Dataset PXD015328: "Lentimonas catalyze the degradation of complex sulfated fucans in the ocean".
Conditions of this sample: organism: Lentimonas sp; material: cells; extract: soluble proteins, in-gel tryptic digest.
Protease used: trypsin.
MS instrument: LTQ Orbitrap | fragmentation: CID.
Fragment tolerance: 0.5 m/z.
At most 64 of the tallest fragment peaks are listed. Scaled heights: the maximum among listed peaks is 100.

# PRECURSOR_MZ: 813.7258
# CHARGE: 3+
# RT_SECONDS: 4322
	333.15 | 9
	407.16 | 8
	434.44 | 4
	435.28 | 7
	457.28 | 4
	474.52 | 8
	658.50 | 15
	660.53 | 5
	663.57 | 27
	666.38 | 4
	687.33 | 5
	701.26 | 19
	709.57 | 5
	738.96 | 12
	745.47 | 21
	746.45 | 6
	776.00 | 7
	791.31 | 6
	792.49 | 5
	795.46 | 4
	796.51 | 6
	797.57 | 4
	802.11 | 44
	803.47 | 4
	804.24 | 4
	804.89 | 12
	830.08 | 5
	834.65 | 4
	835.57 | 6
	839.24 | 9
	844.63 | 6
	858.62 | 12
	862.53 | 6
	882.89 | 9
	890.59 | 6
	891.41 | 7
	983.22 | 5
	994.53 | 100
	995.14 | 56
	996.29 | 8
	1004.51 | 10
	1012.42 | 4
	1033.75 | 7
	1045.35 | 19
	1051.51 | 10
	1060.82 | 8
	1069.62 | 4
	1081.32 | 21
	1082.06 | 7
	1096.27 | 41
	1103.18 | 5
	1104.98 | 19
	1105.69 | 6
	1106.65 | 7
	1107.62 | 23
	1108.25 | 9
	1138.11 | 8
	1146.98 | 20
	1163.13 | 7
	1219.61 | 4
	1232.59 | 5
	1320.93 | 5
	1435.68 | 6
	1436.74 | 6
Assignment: MVAEDPTFIVETDEDSGETILK
Probability: 90%
Next best: -
Mods: none; Mass error: +5.9 ppm; Bond coverage: 9 of 21; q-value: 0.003; Observed mass: 2438.156 Da
Interpreted peaks:
  457.28 y4-NH3
  474.52 y4
  658.50 b12-H2O^2
  862.53 y8
  891.41 b8
  1004.51 b9
  1060.82 y19-H2O^2 or y19-NH3^2
  1069.62 y19^2
  1096.27 y20-H2O^2
  1104.98 y20^2
  1106.65 y10
  1138.11 b21-H2O^2
  1146.98 b21^2
  1232.59 b11
  1435.68 y13
  1436.74 y13 M+1